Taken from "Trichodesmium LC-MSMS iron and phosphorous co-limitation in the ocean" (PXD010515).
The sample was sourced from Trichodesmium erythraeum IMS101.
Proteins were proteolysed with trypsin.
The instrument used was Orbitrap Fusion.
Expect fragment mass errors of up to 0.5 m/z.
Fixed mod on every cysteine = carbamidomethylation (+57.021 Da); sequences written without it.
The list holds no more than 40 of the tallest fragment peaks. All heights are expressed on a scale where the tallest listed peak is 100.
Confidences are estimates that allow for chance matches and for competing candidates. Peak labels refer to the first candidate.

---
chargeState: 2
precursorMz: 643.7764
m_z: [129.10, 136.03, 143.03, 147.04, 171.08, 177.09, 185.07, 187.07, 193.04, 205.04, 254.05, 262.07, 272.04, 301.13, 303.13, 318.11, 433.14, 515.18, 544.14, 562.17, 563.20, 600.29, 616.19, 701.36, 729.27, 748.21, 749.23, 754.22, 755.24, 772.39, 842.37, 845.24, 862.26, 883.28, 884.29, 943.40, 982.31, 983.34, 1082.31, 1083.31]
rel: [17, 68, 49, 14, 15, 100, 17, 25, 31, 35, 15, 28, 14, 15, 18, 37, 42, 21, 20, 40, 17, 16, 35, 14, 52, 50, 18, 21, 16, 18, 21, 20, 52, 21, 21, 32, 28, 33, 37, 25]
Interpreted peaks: 147.04 [y1 +K]; 318.11 [y3 +GN]; 433.14 [y4 +D]; 562.17 [y5 +E]; 748.21 [y6 +W]; 862.26 [y7 +N]; 1082.31 [y9 +GY]; 205.04 [b2 +GF]; 262.07 [b3 +G]; 129.10 [y1-H2O]; 301.13 [y3-NH3]; 544.14 [y5-H2O]; 845.24 [y7-NH3]; 187.07 [b2-H2O]; 177.09 [a2]; 136.03 [Imm-Y]; 563.20 [y5 13C]; 749.23 [y6 13C]; 1083.31 [y9 13C]
Rank 1: GFGYNWEDGNK
Conf.: 99%
Mods: none
Theoretical neutral mass: 1285.5364 Da
Precursor error: +1.5 ppm
Share of listed intensity explained: 57%
Bond coverage: 8 of 10
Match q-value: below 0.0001
From protein: Photosystem antenna protein-like (Tery_2483, Q111Y3)
Measured neutral mass: 1285.538 Da
Residues whose order the peaks leave open: G1-F2, G9-N10